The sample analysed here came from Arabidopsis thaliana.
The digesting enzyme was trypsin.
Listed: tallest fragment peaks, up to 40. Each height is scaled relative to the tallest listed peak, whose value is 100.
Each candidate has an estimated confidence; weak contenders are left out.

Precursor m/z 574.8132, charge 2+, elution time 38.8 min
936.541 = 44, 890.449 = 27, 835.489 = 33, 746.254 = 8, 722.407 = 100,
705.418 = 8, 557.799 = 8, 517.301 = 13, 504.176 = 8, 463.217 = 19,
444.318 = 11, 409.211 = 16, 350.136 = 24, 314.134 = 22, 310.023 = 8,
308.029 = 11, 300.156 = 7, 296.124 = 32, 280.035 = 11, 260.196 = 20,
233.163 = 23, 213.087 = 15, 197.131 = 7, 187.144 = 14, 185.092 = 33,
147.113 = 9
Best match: DPTIYDALIK 99%
Modifications: none
Chemical formula: C53H85N11O17
Theoretical neutral mass: 1147.6125 Da
Mass error: -0.6 ppm
Bonds covered: 7 of 9
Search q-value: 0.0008
Observed mass: 1147.612 Da
Peptide ends: one end was not made by the enzyme
Annotation:
ion	m/z
y1	147.113
a2	185.092
b2	213.087
y2	260.196
b3-H2O	296.124
internal DAL	300.156
b3	314.134
internal YDA	350.136
b4-H2O	409.211
y4	444.318
internal IYDA	463.217
y9++	517.301
y6	722.407
y7	835.489
y8	936.541